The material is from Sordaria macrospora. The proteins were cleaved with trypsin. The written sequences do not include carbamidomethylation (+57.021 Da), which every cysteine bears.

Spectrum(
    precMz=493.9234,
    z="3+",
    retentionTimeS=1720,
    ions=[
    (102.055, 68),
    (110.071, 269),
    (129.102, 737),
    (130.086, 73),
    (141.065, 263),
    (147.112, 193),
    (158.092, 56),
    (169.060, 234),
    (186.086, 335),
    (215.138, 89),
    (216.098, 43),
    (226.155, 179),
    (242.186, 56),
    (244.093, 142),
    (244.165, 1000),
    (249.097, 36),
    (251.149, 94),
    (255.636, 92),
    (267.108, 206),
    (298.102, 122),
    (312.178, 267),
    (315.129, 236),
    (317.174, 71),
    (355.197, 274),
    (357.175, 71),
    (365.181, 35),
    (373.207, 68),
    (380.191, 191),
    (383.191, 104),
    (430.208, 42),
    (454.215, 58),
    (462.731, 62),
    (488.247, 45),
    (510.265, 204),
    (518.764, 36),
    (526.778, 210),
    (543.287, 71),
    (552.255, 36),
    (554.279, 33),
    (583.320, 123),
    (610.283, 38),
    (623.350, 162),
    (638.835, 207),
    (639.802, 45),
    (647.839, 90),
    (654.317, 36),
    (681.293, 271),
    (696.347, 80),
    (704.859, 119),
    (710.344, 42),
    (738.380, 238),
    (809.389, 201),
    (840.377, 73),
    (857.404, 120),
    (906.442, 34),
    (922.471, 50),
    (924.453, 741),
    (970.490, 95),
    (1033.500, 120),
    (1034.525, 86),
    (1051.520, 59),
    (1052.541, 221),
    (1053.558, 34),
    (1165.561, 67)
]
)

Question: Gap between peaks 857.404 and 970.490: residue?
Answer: The step is 113.086; leucine or isoleucine (L/I) has residue mass 113.084 and matches it.

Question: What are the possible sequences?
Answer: ANEIKWDLHEPK (0.99)

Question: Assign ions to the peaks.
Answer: 102.055: imm(E); 110.071: imm(H); 129.102: y_1-H2O; 130.086: y_1-NH3; 147.112: y_1; 158.092: a_2; 169.060: b_2-NH3; 186.086: b_2; 216.098: int NE-CO; 226.155: y_2-H2O; 242.186: int IK; 244.093: int NE; 244.165: y_2; 249.097: int HE-H2O; 251.149: int LH; 255.636: y_4++; 267.108: int HE; 298.102: b_3-NH3; 312.178: y_5++; 315.129: b_3; 355.197: y_3-H2O; 357.175: int NEI; 373.207: y_3; 380.191: int LHE; 430.208: int KWD; 454.215: y_7-NH3++; 462.731: y_7++; 488.247: parent-NH3+++; 510.265: y_4; 526.778: y_8++; 543.287: int IKWD; 552.255: int WDLH; 554.279: b_9++; 583.320: y_9++; 610.283: b_10-NH3++; 623.350: y_5; 638.835: y_10-H2O++; 647.839: y_10++; 696.347: y_11-NH3++; 704.859: y_11++; 738.380: y_6; 840.377: b_7-NH3; 857.404: b_7; 906.442: y_7-H2O; 924.453: y_7; 970.490: b_8; 1052.541: y_8

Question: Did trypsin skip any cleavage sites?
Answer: Yes, 1; the enzyme did not cut after K5.

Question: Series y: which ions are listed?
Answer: y1, y2, y3, y4, y5, y6, y7, y8, y9, y10 and y11.

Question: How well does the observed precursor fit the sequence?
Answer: A theoretical m/z of 493.9245 puts the error at -2.3 ppm.

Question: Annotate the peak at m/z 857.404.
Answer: That peak, m/z 857.404, is b_7: the first 7 residues (ANEIKWD), charge 1+.